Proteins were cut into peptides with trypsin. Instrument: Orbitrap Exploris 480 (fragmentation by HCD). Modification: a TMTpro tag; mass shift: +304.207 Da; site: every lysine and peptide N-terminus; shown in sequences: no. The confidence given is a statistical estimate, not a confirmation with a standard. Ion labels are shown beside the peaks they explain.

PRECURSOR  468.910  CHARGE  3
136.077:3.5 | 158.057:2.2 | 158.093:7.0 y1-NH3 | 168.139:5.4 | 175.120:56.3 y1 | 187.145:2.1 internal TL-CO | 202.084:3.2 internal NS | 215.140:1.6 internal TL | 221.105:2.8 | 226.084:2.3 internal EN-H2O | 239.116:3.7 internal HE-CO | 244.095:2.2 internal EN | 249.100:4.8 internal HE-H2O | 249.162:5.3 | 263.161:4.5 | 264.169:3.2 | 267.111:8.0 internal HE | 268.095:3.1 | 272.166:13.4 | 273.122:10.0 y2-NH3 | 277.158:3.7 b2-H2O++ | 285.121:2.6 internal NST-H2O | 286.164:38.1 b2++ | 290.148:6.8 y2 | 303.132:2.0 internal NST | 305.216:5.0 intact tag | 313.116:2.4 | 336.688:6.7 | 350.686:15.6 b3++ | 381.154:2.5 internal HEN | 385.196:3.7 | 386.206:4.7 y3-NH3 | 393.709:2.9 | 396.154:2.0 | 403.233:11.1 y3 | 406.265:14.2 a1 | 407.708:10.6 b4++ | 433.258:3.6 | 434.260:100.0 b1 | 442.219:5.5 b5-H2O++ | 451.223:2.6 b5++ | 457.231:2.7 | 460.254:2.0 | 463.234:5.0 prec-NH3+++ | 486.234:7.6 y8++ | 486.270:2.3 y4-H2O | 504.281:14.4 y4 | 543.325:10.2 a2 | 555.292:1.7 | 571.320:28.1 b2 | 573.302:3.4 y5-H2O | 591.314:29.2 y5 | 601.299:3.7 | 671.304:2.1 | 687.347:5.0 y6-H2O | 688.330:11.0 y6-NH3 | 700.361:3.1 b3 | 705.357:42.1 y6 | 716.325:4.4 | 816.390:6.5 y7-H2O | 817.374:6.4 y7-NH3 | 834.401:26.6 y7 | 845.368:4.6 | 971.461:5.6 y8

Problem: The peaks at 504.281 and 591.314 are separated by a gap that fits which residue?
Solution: gap=87.033; residue=serine (S); residue mass=87.032

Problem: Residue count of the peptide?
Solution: The peptide is 9 residues long.

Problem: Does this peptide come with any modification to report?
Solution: None to report.

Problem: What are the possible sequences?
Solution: EHENSTLDR
How sure: confident

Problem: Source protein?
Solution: Disheveled-associated activator of morphogenesis 1 (Daam1, Q8BPM0), residues 322 to 330.

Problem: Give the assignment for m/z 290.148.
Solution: You are looking at y2 at m/z 290.148, which corresponds to the last 2 residues (DR), charge 1+.

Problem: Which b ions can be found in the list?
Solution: b1, b2, b3, b4 and b5.